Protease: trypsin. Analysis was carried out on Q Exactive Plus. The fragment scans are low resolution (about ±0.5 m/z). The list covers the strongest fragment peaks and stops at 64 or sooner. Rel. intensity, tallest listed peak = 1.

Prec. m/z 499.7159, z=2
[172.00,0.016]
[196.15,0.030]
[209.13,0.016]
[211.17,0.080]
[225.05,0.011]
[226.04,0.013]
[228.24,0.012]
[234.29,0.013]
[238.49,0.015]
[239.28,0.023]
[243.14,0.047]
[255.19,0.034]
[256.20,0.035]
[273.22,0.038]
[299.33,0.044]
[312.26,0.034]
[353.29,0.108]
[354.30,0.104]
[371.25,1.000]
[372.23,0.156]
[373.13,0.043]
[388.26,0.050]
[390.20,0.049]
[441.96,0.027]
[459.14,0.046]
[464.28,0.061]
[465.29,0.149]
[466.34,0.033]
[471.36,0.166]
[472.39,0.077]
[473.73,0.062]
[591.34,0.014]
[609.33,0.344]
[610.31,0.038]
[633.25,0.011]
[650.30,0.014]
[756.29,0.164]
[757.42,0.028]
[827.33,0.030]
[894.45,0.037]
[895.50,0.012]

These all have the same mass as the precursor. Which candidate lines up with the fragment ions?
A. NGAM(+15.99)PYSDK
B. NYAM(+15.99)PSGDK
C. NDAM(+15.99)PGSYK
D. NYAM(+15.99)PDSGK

A, namely NGAM(+15.99)PYSDK. Matches among the b and y ions: 8 for A, 1 for B, 0 for C and 1 for D.

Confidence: near certain, 99%
Fragment assignments:
y_5	609.33
y_6	756.29
y_7	827.33
b_3	243.14
b_4	390.20
b_6	650.30
a_5	459.14
y_5 M+1	610.31
y_6 M+1	757.42